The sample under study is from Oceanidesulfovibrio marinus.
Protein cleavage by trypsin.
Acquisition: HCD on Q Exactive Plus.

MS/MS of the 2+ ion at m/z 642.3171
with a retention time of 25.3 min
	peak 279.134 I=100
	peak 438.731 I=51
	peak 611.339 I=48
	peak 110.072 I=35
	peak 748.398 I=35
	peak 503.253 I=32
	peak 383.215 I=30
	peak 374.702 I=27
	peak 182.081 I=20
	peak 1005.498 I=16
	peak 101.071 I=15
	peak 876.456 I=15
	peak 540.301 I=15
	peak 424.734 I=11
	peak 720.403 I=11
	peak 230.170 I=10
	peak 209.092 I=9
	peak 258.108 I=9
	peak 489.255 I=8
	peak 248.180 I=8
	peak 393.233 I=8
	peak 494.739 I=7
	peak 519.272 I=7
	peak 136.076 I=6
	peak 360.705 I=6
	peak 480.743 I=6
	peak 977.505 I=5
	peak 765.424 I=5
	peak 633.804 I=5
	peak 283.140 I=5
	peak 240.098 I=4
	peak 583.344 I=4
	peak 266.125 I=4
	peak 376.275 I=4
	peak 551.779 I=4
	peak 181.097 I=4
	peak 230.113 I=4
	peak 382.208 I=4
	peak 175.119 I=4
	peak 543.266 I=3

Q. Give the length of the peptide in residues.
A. Residue count: 8.

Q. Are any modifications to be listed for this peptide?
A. Yes, as follows: a TMT 6/10/11-plex tag on the N-terminus.

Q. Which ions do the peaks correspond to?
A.
182.081,y1
279.134,y2
393.233,b1
540.301,b2
611.339,b3
748.398,b4
374.702,b4^2+
876.456,b5
438.731,b5^2+
1005.498,b6
503.253,b6^2+
551.779,b7^2+
494.739,b6-NH3^2+
543.266,b7-NH3^2+
583.344,a3
720.403,a4
977.505,a6
633.804,p-NH3^2+
230.113,int QE-CO
240.098,int QE-H2O
258.108,int QE
266.125,int HQ
101.071,imm(Q)
110.072,imm(H)
136.076,imm(Y)
230.170,cleaved tag

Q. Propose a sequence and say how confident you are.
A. [+229.1629]-YFAHQEPY
Confidence: 99%

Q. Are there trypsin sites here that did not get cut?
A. None were missed.

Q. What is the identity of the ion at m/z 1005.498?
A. At m/z 1005.498 the ion is b6, which denotes the first 6 residues (YFAHQE), charge 1+.

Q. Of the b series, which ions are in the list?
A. b1, b2, b3, b4, b5, b6 and b7.

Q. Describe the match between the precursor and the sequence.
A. Computed m/z 642.3165, giving +0.9 ppm error.